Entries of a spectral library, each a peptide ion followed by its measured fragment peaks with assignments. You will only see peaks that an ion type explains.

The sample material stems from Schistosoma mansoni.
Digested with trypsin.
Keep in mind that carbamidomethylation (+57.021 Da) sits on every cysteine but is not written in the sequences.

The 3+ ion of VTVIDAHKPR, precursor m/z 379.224
84.081 [0.10] immonium K-NH3
86.097 [0.47] immonium L/I
110.071 [0.14] immonium H
158.092 [0.05] y1-NH3
173.128 [0.76] a2
175.119 [0.65] y1
183.113 [0.07] b2-H2O
185.165 [0.22] internal-VI-CO
201.123 [0.38] b2
209.103 [0.05] internal-AH
213.159 [0.03] internal-VI
229.118 [0.06] internal-ID
266.161 [0.05] internal-HK
272.171 [0.28] y2
304.684 [0.04] y5++
328.186 [0.03] internal-VID
400.266 [0.29] y3
468.274 [0.05] y8++
537.325 [0.30] y4
608.363 [0.51] y5
723.389 [1.00] y6
836.473 [0.77] y7
1036.588 [0.03] y9
Conf.: 0.99

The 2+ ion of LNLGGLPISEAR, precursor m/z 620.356
86.097 [0.75] immonium L/I
87.056 [0.02] immonium N
102.055 [0.03] immonium E
175.119 [0.09] y1
200.140 [0.17] a2
211.108 [0.08] b2-NH3
228.134 [0.49] b2
246.156 [0.13] y2
313.224 [0.04] a3
341.218 [0.03] b3
342.178 [0.03] internal-NLGG
427.268 [0.02] a5
438.237 [0.08] b5-NH3
455.264 [0.02] b5
462.231 [0.05] y4
575.315 [0.02] y5
654.351 [0.02] y6-H2O
655.344 [0.05] y6-NH3
672.368 [1.00] y6
785.451 [0.06] y7
842.471 [0.23] y8
899.494 [0.82] y9
1012.578 [0.42] y10
1126.615 [0.04] y11
Conf.: 0.99

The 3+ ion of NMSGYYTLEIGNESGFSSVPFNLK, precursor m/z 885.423
197.129 [0.01] internal-VP
215.138 [0.05] internal-TL
217.081 [0.01] internal-ES
217.133 [0.02] internal-PF-CO
218.096 [0.08] a2
229.064 [0.02] b2-NH3
243.135 [0.02] internal-LE
244.093 [0.02] internal-NE
245.129 [0.02] internal-PF
246.091 [0.10] b2
260.197 [0.02] y2
301.114 [0.02] internal-GNE
357.214 [0.02] y3-NH3
359.171 [0.25] internal-PFN
374.239 [0.09] y3
472.255 [0.07] internal-PFNL
521.311 [0.04] y4
553.207 [0.03] b5
601.336 [0.04] y5-NH3
618.361 [1.00] y5
717.433 [0.04] y6
804.455 [0.08] y7
891.489 [0.24] y8
912.392 [0.04] b8-H2O
1038.557 [0.03] y9
1095.577 [0.13] y10
1182.612 [0.13] y11
1482.715 [0.03] y14
Conf.: 0.99

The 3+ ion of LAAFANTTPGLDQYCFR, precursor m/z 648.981
136.075 [0.07] immonium Y
155.082 [0.14] internal-PG
157.134 [0.17] a2
175.119 [0.07] y1
185.128 [0.18] b2
191.118 [0.04] internal-AF-CO
198.087 [0.04] internal-NT-H2O
216.098 [0.03] internal-NT
219.113 [0.05] internal-AF
244.093 [0.03] internal-DQ
256.165 [0.08] b3
268.166 [0.05] internal-PGL
290.150 [0.06] internal-AAF
305.161 [0.03] y2-NH3
322.188 [0.05] y2
361.187 [0.04] internal-AAFA
375.240 [0.02] a4
383.193 [0.17] internal-PGLD
403.234 [0.03] b4
446.277 [0.02] a5
474.273 [0.02] b5
482.218 [0.17] y3
511.253 [0.02] internal-PGLDQ
645.281 [0.34] y4
756.312 [0.16] y5-NH3
773.340 [0.48] y5
888.366 [0.49] y6
1001.447 [0.10] y7
1058.472 [0.36] y8
1137.504 [0.03] y9-H2O
1155.525 [1.00] y9
Conf.: 0.99